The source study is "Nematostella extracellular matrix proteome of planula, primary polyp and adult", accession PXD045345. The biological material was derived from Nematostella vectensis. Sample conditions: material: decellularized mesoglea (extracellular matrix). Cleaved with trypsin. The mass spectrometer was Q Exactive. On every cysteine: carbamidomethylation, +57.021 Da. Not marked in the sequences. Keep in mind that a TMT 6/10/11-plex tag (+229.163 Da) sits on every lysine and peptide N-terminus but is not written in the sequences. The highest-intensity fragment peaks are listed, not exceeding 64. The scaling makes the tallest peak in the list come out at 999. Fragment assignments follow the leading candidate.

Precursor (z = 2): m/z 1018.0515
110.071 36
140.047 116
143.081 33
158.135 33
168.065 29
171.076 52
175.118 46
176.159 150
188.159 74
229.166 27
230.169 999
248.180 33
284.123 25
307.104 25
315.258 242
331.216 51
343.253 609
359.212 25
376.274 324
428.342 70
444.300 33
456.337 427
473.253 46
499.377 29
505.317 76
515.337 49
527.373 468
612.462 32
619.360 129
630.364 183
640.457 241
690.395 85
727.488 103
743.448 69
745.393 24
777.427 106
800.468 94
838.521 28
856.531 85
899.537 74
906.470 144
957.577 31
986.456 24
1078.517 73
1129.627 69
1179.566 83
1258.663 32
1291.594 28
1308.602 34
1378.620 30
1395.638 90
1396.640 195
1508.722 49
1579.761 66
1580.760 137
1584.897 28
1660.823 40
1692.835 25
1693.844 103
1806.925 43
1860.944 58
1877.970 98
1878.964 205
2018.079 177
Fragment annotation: 376.274 (y1) | 505.317 (y2) | 619.360 (y3) | 690.395 (y4) | 777.427 (y5) | 906.470 (y6) | 1078.517 (y8) | 1179.566 (y9) | 1308.602 (y10) | 1395.638 (y11) | 1508.722 (y12) | 1579.761 (y13) | 1692.835 (y14) | 343.253 (b1) | 456.337 (b2) | 527.373 (b3) | 640.457 (b4) | 727.488 (b5) | 856.531 (b6) | 957.577 (b7) | 1129.627 (b9) | 1258.663 (b10) | 1378.620 (y11-17) | 838.521 (b6-18) | 315.258 (a1) | 428.342 (a2) | 499.377 (a3) | 612.462 (a4) | 230.169 (tag ion)
Call: LIALSETGDESANEK, 0.99
Chemical formula: C81[13C]8H149N19[15N]2O32
Error: -0.1 ppm
Order not fixed by the main ion series: G8-D9